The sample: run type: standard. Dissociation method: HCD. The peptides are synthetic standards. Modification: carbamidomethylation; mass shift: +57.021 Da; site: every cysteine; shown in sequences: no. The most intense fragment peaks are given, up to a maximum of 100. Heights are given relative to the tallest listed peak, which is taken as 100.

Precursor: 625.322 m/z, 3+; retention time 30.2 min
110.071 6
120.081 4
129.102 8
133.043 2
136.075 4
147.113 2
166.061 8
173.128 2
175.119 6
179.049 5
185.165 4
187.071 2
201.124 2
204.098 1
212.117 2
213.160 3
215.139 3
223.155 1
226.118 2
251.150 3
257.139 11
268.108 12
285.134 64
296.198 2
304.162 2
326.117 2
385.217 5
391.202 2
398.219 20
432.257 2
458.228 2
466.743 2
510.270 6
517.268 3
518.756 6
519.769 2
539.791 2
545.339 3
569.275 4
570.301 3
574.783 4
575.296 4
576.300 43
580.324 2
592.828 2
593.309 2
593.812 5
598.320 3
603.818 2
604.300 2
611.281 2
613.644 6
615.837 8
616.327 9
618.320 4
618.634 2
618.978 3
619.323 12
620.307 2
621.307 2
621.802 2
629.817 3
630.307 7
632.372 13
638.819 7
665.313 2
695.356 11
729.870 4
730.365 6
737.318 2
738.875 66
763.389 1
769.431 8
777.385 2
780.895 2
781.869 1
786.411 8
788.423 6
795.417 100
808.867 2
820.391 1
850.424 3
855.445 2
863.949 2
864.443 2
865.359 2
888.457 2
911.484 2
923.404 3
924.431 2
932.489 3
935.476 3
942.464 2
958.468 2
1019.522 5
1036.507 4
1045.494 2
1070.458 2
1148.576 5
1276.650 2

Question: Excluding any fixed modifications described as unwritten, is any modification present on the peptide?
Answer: No, nothing to report.

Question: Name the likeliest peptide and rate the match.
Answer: FHISLQESYHSLKER 99%

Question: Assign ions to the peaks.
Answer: 175.119 y1, 304.162 y2, 432.257 y3, 545.339 y4, 632.372 y5, 769.431 y6, 385.217 y6++, 932.489 y7, 466.743 y7++, 1019.522 y8, 510.270 y8++, 1148.576 y9, 574.783 y9++, 638.819 y10++, 695.356 y11++, 738.875 y12++, 795.417 y13++, 863.949 y14++, 576.300 y14+++, 285.134 b2, 398.219 b3, 855.445 b7, 942.464 b8, 621.802 b10++, 665.313 b11++, 850.424 b14++, 629.817 y10-H2O++, 630.307 y10-NH3++, 729.870 y12-H2O++, 730.365 y12-NH3++, 786.411 y13-H2O++, 580.324 b5-H2O, 777.385 b13-NH3++, 257.139 a2, 619.323 prec-H2O+++, 173.128 int(IS-CO), 201.124 int(IS), 223.155 int(HI-CO), 251.150 int(HI), 458.228 int(SLQE), 110.071 imm(H), 120.081 imm(F), 136.075 imm(Y), 864.443 y14++ isotope